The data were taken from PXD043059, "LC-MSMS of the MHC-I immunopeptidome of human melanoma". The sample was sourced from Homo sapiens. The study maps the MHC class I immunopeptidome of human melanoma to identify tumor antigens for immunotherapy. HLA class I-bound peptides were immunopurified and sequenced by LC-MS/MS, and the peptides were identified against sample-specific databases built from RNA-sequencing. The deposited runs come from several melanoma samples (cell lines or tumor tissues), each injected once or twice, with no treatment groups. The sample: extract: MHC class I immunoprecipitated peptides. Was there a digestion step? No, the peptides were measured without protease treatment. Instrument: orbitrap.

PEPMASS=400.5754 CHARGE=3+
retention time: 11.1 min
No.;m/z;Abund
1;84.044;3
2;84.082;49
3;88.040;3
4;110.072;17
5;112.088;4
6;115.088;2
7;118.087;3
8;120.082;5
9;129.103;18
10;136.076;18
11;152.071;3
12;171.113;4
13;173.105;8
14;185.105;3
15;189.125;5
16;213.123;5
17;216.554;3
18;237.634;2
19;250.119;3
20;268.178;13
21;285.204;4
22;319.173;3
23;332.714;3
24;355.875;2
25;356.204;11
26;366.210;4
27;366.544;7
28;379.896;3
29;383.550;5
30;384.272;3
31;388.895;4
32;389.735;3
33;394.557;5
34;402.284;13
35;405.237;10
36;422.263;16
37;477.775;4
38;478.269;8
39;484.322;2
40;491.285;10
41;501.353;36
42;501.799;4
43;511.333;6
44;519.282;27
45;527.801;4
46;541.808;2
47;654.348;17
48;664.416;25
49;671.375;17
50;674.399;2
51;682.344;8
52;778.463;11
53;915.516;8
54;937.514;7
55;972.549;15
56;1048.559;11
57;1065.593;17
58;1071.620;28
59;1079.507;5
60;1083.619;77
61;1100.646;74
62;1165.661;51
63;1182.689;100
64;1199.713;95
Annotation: 84.08 = K-NH3 immonium, 110.07 = H immonium, 112.09 = R-NH3 immonium, 118.09 = y_1, 136.08 = Y immonium, 268.18 = b_2-NH3, 285.20 = b_2, 332.71 = y_5++, 384.27 = y_3-H2O, 389.74 = y_6++, 402.28 = y_3, 405.24 = b_3-NH3, 422.26 = b_3, 477.78 = b_7++, 484.32 = y_4-NH3, 501.35 = y_4, 519.28 = b_4-NH3, 527.80 = y_8-NH3++, 664.42 = y_5, 682.34 = b_5-NH3, 778.46 = y_6, 915.52 = y_7, 937.51 = b_7-NH3, 1071.62 = y_8, 1199.71 = prec
Likeliest peptide: KRHNYVRKV
Confidence: 99%
Molecular formula: C53H90N20O12
Precursor error: -0.3 ppm
Matched intensity: 44%
Protein match: Eukaryotic peptide chain release factor subunit 1 (ETF1, P62495)
Position in protein: 197-205
Taxon: Homo sapiens
Observed mass: 1198.704 Da
Order not fixed by the main ion series: none